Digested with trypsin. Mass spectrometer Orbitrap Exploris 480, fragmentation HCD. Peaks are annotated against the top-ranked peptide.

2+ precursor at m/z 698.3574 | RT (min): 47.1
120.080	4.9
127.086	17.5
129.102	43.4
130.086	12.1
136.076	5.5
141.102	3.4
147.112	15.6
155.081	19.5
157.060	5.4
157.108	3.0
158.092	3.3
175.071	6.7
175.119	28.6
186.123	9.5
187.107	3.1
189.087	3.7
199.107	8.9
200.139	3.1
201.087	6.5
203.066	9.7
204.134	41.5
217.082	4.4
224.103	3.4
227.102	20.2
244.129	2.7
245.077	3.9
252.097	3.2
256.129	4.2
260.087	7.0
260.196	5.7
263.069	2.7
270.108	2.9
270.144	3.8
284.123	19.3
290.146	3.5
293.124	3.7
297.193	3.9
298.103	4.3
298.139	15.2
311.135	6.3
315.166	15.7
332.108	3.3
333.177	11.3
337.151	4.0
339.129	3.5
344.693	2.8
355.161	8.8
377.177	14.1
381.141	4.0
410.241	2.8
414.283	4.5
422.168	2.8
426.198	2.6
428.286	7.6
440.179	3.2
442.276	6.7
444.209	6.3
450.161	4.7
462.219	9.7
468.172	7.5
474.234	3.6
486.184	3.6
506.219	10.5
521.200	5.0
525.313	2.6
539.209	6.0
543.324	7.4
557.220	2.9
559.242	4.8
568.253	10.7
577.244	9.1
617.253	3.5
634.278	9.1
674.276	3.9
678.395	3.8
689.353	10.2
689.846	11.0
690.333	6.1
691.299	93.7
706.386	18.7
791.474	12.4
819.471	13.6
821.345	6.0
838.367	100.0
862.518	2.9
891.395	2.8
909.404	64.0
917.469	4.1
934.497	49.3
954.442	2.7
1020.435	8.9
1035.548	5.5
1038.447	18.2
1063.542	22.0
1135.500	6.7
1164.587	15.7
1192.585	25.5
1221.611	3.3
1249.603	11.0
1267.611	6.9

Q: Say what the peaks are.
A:
147.11 → y1
204.13 → y2
333.18 → y3
462.22 → y4
577.24 → y5
690.33 → y6
954.44 → y8
442.28 → b4
543.32 → b5
706.39 → b6
819.47 → b7
410.24 → b7++
934.50 → b8
1063.54 → b9
1192.59 → b10
1249.60 → b11
129.10 → y1-H2O
130.09 → y1-NH3
186.12 → y2-H2O
187.11 → y2-NH3
315.17 → y3-H2O
444.21 → y4-H2O
525.31 → b5-H2O
344.69 → b6-H2O++
917.47 → b8-NH3
414.28 → a4
678.40 → a6
791.47 → a7
1035.55 → a9
1164.59 → a10
1221.61 → a11
689.35 → precursor-H2O++
689.85 → precursor-NH3++
136.08 → imm. Y

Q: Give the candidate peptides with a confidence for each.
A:
* RTAITYIDEEGK (very strong, 99%)